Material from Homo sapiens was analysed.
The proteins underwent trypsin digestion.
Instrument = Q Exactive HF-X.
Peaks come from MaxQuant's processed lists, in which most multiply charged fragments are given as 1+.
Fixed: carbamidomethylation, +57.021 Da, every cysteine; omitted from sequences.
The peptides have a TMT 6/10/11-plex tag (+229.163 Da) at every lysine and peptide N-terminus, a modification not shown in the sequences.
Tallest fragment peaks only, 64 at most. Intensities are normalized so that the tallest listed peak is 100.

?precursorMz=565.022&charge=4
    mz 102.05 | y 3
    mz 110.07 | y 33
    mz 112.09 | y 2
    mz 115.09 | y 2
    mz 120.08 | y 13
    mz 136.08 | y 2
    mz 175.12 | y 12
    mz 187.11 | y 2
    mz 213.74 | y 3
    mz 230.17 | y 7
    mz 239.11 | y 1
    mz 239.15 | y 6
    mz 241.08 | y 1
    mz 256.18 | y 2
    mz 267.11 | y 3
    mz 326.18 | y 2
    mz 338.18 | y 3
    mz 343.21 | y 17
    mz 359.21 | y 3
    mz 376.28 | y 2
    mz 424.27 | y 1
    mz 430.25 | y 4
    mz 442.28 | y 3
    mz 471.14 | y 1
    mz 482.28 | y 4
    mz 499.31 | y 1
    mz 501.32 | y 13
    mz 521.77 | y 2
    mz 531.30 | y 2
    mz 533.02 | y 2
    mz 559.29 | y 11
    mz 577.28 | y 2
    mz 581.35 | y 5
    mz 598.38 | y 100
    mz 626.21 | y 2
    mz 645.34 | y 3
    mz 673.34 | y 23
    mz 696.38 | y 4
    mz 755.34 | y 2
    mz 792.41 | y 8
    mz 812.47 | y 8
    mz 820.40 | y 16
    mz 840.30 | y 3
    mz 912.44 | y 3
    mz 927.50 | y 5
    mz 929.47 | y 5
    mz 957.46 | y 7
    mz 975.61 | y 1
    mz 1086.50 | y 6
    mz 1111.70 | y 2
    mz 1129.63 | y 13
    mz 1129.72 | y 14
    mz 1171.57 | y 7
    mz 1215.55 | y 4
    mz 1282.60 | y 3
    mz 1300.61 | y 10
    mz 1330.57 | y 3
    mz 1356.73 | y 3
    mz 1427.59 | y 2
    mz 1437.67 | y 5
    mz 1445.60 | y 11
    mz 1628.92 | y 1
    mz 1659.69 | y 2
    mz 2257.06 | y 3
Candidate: EAENFHEEDDVDVRPAR [almost certain, 99%]
Modifications: only the fixed ones
Molecular formula: C92[13C]4H146N27[15N]O35
Monoisotopic mass: 2256.0610 Da
Share of listed intensity explained: 81%
Bond coverage: 14 of 16
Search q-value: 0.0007
Observed mass: 2256.059 Da
Order taken from the database: V11-D12, P15-A16
Identified fragments:
    mz 102.05 | y 3 | ann imm E
    mz 110.07 | y 33 | ann imm H
    mz 112.09 | y 2 | ann imm R-17
    mz 115.09 | y 2 | ann none
    mz 120.08 | y 13 | ann imm F
    mz 136.08 | y 2 | ann none
    mz 175.12 | y 12 | ann y1
    mz 187.11 | y 2 | ann none
    mz 213.74 | y 3 | ann none
    mz 230.17 | y 7 | ann cleaved tag
    mz 239.11 | y 1 | ann internal HE-28
    mz 239.15 | y 6 | ann none
    mz 241.08 | y 1 | ann none
    mz 256.18 | y 2 | ann internal VR
    mz 267.11 | y 3 | ann internal HE
    mz 326.18 | y 2 | ann y3-17
    mz 338.18 | y 3 | ann none
    mz 343.21 | y 17 | ann y3
    mz 359.21 | y 3 | ann b1
    mz 376.28 | y 2 | ann none
    mz 424.27 | y 1 | ann internal VRPA
    mz 430.25 | y 4 | ann b2
    mz 442.28 | y 3 | ann none
    mz 471.14 | y 1 | ann none
    mz 482.28 | y 4 | ann y4-17
    mz 499.31 | y 1 | ann y4
    mz 501.32 | y 13 | ann none
    mz 521.77 | y 2 | ann y9^2
    mz 531.30 | y 2 | ann a3
    mz 533.02 | y 2 | ann none
    mz 559.29 | y 11 | ann b3
    mz 577.28 | y 2 | ann y10-18^2
    mz 581.35 | y 5 | ann y5-17
    mz 598.38 | y 100 | ann y5
    mz 626.21 | y 2 | ann none
    mz 645.34 | y 3 | ann a4
    mz 673.34 | y 23 | ann b4
    mz 696.38 | y 4 | ann y6-17
    mz 755.34 | y 2 | ann none
    mz 792.41 | y 8 | ann a5
    mz 812.47 | y 8 | ann y7
    mz 820.40 | y 16 | ann b5
    mz 840.30 | y 3 | ann none
    mz 912.44 | y 3 | ann none
    mz 927.50 | y 5 | ann y8
    mz 929.47 | y 5 | ann a6
    mz 957.46 | y 7 | ann b6
    mz 975.61 | y 1 | ann none
    mz 1086.50 | y 6 | ann b7
    mz 1111.70 | y 2 | ann none
    mz 1129.63 | y 13 | ann none
    mz 1129.72 | y 14 | ann none
    mz 1171.57 | y 7 | ann y10
    mz 1215.55 | y 4 | ann b8
    mz 1282.60 | y 3 | ann y11-18
    mz 1300.61 | y 10 | ann y11
    mz 1330.57 | y 3 | ann b9
    mz 1356.73 | y 3 | ann none
    mz 1427.59 | y 2 | ann b10-18
    mz 1437.67 | y 5 | ann y12
    mz 1445.60 | y 11 | ann b10
    mz 1628.92 | y 1 | ann none
    mz 1659.69 | y 2 | ann b12
    mz 2257.06 | y 3 | ann prec